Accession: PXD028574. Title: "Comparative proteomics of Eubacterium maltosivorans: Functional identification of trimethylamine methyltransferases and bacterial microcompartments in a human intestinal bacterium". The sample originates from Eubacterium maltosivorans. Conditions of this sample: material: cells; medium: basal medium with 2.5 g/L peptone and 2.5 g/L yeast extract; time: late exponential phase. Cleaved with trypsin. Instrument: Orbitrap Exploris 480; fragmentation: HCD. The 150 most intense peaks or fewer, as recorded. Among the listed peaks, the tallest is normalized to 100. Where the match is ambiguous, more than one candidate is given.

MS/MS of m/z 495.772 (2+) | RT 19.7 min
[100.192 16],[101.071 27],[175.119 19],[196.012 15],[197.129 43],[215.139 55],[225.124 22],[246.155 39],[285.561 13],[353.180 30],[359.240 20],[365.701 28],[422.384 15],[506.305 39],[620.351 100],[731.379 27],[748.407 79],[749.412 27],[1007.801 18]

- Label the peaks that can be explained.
  175.119 -> y1 +R | 246.155 -> y2 +A | 359.240 -> y3 +I | 506.305 -> y4 +F | 620.351 -> y5 +N | 748.407 -> y6 +Q | 731.379 -> y6-NH3 | 225.124 -> b2-H2O | 353.180 -> b3-H2O | 215.139 -> a2 | 101.071 -> Imm-Q | 749.412 -> y6 isotope

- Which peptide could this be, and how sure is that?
  ELQNFIAR (secure)

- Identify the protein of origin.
  ABC transporter ATP-binding protein (CPZ25_005395, A0A4P9C832), residues 264 to 271.

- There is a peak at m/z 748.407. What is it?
  It is y6 at m/z 748.407: the last 6 residues (QNFIAR), charge 1+.